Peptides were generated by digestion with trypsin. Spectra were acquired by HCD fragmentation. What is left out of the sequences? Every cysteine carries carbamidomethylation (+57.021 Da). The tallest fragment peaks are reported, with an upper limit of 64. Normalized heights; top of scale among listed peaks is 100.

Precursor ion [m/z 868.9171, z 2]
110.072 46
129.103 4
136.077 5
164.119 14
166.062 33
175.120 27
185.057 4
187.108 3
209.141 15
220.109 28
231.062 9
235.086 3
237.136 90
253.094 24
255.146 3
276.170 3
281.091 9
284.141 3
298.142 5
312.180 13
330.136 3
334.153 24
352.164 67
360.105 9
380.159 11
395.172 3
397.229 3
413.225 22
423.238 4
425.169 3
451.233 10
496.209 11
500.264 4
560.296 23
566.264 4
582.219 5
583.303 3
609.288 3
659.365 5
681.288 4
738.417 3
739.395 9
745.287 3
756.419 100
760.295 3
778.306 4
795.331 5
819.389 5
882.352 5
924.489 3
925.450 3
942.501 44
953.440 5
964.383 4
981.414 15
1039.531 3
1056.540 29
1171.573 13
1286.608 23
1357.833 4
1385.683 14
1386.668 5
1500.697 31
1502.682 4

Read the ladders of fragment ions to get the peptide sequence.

With a charge of 2+, the precursor at m/z 868.9171 amounts to 1735.820 Da as a neutral molecule.

The y ions, taken from the C-terminus, build up from water plus a proton (19.018):
y1 175.120: +156.102 = R
y2 312.180: +137.060 = H
y3 413.225: +101.045 = T
y4 560.296: +147.071 = F
y5 659.365: +99.069 = V
y6 756.419: +97.054 = P
y7 942.501: +186.082 = W
y8 1056.540: +114.039 = N
y9 1171.573: +115.033 = D
y10 1286.608: +115.035 = maybe D
y11 1385.683: +99.075 = V
y12 1500.697: +115.014 = D
How far from the last y ion to MH+? 236.13 = perhaps H + V (order unknown)

b series from the N-terminal end, starting value H+ (1.007):
b2 237.136: +236.129 = perhaps H + V (order unknown)
b3 352.164: +115.028 = D
b4 451.233: +99.069 = V
b5 566.264: +115.031 = maybe D
b6 681.288: +115.024 = D
b7 795.331: +114.043 = N
b8 981.414: +186.083 = W

Reading, N- to C-terminus: [gap 236.129]DV[gap 115.031]DNWPVFTHR (unresolved stretches are given as masses).

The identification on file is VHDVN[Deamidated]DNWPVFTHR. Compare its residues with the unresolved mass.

236.129 = VH (calculated 236.127)
115.031 = N[Deamidated] (calculated 115.027)
The whole peptide comes to 1735.807 Da, against 1735.820 measured.

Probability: 99%
Fragment annotation:
y(1) 175.120
y(2) 312.180
y(3) 413.225
y(4) 560.296
y(5) 659.365
y(6) 756.419
y(7) 942.501
y(8) 1056.540
y(9) 1171.573
y(10) 1286.608
y(11) 1385.683
y(12) 1500.697
y(13)^2 819.389
b(2) 237.136
b(3) 352.164
b(4) 451.233
b(5) 566.264
b(6) 681.288
b(7) 795.331
b(8) 981.414
y(6)-H2O 738.417
y(6)-NH3 739.395
y(7)-H2O 924.489
b(3)-H2O 334.153
b(7)-NH3 778.306
b(8)-NH3 964.383
a(2) 209.141
a(4) 423.238
int N[Deamidated]D 231.062
int HD 253.094
int WP 284.141
imm(H) 110.072